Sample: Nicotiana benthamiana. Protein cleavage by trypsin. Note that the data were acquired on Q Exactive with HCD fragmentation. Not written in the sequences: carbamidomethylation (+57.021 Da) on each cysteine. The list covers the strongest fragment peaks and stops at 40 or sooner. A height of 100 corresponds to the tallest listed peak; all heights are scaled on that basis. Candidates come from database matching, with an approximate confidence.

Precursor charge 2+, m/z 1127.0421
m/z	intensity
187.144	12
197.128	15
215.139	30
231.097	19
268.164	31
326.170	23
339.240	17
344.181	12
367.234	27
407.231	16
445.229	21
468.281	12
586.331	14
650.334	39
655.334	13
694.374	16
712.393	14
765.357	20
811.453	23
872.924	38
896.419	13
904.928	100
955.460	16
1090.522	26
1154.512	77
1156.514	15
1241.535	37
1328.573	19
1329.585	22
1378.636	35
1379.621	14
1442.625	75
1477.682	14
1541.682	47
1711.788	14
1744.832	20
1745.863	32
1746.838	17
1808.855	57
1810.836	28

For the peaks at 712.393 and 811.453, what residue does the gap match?
Gap of 99.060 observed, consistent with residue mass 99.068 for valine (V).

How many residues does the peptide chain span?
Length: 20 residues.

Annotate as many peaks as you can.
187.144: a2, 197.128: b2-H2O, 215.139: b2, 231.097: TE internal, 268.164: PGL internal, 326.170: b3-H2O, 344.181: b3, 367.234: PGLV internal, 407.231: y3, 445.229: b4, 586.331: y5-CH4SO, 650.334: y5, 694.374: b7-H2O, 712.393: b7, 765.357: y6, 811.453: b8, 872.924: y16-CH4SO^2, 896.419: y16-NH3^2, 904.928: y16^2, 955.460: y17^2, 1090.522: y9-CH4SO, 1154.512: y9, 1241.535: y10, 1328.573: y11, 1329.585: y11 13C, 1442.625: y12, 1541.682: y13, 1711.788: y15, 1808.855: y16

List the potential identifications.
LTETPGLVNSSPYEDGWM(ox)IK
Estimated confidence: confident, 99%

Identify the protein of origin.
Glycine cleavage system H protein (LOC104214851, A0A1U7V3T4, Nicotiana sylvestris), residues 117 to 136 (other genes whose proteins hold it: 3).

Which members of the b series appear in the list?
b2, b3, b4, b7 and b8.

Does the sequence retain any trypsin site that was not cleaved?
Missed cleavages: none.

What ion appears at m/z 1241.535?
The ion y10 gives the peak at m/z 1241.535; it corresponds to the last 10 residues (SPYEDGWMIK), charge 1+.